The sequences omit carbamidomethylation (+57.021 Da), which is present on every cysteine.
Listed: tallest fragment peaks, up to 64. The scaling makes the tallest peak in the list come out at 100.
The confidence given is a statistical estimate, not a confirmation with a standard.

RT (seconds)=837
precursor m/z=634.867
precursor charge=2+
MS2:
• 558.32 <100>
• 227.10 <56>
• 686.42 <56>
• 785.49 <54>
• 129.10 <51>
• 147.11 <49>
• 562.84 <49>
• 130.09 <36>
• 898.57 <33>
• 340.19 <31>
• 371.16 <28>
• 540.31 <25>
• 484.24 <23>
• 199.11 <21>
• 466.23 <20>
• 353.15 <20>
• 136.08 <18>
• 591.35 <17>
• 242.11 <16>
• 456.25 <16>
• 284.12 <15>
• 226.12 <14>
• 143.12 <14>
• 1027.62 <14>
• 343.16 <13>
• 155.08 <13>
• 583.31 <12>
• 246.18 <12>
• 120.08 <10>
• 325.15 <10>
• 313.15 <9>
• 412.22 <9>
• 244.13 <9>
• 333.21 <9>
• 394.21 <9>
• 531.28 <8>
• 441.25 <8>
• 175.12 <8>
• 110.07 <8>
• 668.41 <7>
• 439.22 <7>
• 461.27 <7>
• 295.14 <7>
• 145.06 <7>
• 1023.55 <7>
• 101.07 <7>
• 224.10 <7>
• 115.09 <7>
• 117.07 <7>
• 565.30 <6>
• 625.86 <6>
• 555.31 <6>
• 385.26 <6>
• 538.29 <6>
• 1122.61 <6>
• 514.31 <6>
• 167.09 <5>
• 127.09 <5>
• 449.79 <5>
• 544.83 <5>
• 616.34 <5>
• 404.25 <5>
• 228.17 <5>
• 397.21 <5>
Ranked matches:
1. SGPELVKPGASVK (99%)
Modified residues: none; Calculated monoisotopic mass: 1267.7136 Da; Explained intensity: 86%; Cleavages seen: 12 of 12; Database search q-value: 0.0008
What each peak is: 558.32 (y6+); 227.10 (int PE); 686.42 (y7+); 785.49 (y8+); 129.10 (y1-H2O+); 147.11 (y1+); 562.84 (y11++); 130.09 (y1-NH3+); 898.57 (y9+); 340.19 (int PEL); 371.16 (b4+); 540.31 (y6-H2O+); 484.24 (b5+); 199.11 (int PE-CO); 466.23 (b5-H2O+); 353.15 (b4-H2O+); 591.35 (y12++); 242.11 (b3+); 456.25 (a5+); 284.12 (int GPE); 226.12 (int PGA); 1027.62 (y10+); 343.16 (a4+); 155.08 (int GP); 583.31 (b6+); 246.18 (y2+); 313.15 (int PGAS); 412.22 (int PGASV); 333.21 (y3+); 668.41 (y7-H2O+); 461.27 (y5+); 145.06 (b2+); 1023.55 (b11+); 224.10 (b3-H2O+); 117.07 (a2+); 565.30 (b6-H2O+); 625.86 (prec-H2O++); 555.31 (a6+); 1122.61 (b12+); 514.31 (y10++); 127.09 (int GP-CO); 449.79 (y9++); 404.25 (y4+); 228.17 (y2-H2O+); 397.21 (int GPEL)

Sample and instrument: The enzyme used for digestion was trypsin. Setup: Q Exactive HF, HCD.